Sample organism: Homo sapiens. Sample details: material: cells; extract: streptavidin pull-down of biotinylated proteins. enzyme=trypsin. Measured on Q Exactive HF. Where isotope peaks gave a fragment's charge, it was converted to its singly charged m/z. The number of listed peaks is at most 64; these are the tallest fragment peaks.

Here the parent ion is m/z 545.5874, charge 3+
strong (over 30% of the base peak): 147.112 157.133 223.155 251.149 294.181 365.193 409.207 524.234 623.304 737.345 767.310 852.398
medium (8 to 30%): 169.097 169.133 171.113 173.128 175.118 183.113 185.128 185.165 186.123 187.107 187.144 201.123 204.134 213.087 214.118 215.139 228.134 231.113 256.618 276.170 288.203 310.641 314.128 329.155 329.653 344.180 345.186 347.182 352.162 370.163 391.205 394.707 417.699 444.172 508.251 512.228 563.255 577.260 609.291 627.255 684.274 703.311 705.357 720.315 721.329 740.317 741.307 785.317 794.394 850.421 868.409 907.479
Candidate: HINM[Oxidation]DGTINVDDFK
Conf.: very strong
Lower-ranked matches: none found
Modified residues: oxidation on M4; Formula: C69H107N19O25S; Calculated mass: 1633.7406 Da; Mass error: -0.2 ppm; Explained intensity: 60%; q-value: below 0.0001; Species: Homo sapiens; Neutral mass: 1633.740 Da
What each peak is: {"147.112": "y1", "294.181": "y2", "409.207": "y3", "524.234": "y4", "623.304": "y5", "737.345": "y6", "850.421": "y7", "251.149": "b2", "365.193": "b3", "512.228": "b4", "256.618": "b4 2+", "627.255": "b5", "314.128": "b5 2+", "684.274": "b6", "785.317": "b7", "276.170": "y2-H2O", "720.315": "y6-NH3", "347.182": "b3-H2O", "563.255": "b5-CH4SO", "721.329": "b7-CH4SO", "767.310": "b7-H2O", "223.155": "a2", "186.123": "internal NV-CO", "187.144": "internal TI-CO", "214.118": "internal NV", "215.139": "internal TI", "228.134": "internal IN", "444.172": "internal NVDD"}